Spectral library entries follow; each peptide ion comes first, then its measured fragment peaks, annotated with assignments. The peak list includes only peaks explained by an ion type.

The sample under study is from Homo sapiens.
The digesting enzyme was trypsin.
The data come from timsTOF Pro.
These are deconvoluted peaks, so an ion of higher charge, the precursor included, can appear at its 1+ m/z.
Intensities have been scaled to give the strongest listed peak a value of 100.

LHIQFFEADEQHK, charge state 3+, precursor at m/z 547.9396
• 251.1488 — 8 b_2
• 364.2352 — 10 b_3
• 492.2919 — 51 b_4
• 541.2737 — 33 y_4
• 611.3655 — 16 a_5
• 622.3351 — 17 b_5-NH3
• 639.3625 — 100 b_5
• 656.3000 — 52 y_5
• 727.3354 — 82 y_6
• 786.4331 — 12 b_6
• 838.3691 — 22 y_7-H2O
• 856.3809 — 60 y_7
• 915.4727 — 15 b_7
• 1003.4425 — 28 y_8
• 1150.5208 — 14 y_9
• 1260.5636 — 9 y_10-H2O
• 1528.7372 — 34 y_12
Confidence: 99%

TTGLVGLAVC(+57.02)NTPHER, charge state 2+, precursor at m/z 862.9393
• 327.2028 — 14 int GLVG
• 355.1978 — 10 b_4-H2O
• 373.2072 — 21 b_4
• 374.1473 — 8 int VC(+57.02)N
• 521.2535 — 11 y_4-NH3
• 529.2979 — 11 b_6
• 538.2761 — 22 y_4
• 614.3842 — 17 a_7
• 622.2941 — 7 y_5-NH3
• 642.3841 — 18 b_7
• 676.8380 — 12 y_12++
• 713.4174 — 27 b_8
• 753.3649 — 21 y_6
• 913.3904 — 63 y_7
• 1012.4678 — 47 y_8
• 1083.5052 — 100 y_9
• 1253.6112 — 67 y_11
• 1352.6824 — 22 y_12
• 1724.8838 — 19 p
Confidence: 99%

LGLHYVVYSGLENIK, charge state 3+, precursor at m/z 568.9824
• 263.1391 — 17 int YV
• 503.2850 — 34 y_4
• 655.3858 — 12 y_6-H2O
• 673.3906 — 75 y_6
• 683.3863 — 100 b_6
• 760.4236 — 95 y_7
• 782.4594 — 88 b_7
• 905.4809 — 13 y_8-H2O
• 923.4849 — 43 y_8
Confidence: 99%

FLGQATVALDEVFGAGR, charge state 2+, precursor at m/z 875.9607
• 261.1590 — 43 b_2
• 446.2411 — 49 b_4
• 473.2479 — 23 y_9-H2O++
• 500.2535 — 32 b_5-NH3
• 507.2733 — 69 y_5
• 600.3091 — 97 b_6-H2O
• 618.3337 — 25 b_6
• 735.3754 — 47 y_7
• 788.4329 — 35 b_8
• 850.4142 — 30 y_8
• 963.4924 — 95 y_9
• 1034.5227 — 100 y_10
• 1133.5996 — 63 y_11
• 1234.6505 — 36 y_12
Confidence: 99%

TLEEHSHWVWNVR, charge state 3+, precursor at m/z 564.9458
• 378.1439 — 7 int EEH-H2O
• 388.2300 — 13 y_3
• 396.1488 — 15 int EEH
• 411.1746 — 13 int SHW
• 510.7310 — 10 b_8++
• 574.3105 — 77 y_4
• 586.2730 — 9 int WVWN
• 673.3785 — 52 y_5
• 697.3148 — 8 b_6
• 739.8489 — 100 y_11++
• 806.3851 — 10 a_7
• 816.3697 — 11 b_7-H2O
• 834.3762 — 31 b_7
• 859.4608 — 12 y_6
• 1083.5466 — 33 y_8
• 1220.6055 — 50 y_9
• 1331.6486 — 16 y_10-H2O
• 1349.6525 — 51 y_10
• 1460.6838 — 34 y_11-H2O
• 1591.7661 — 20 y_12
• 1692.8236 — 14 p
Confidence: 99%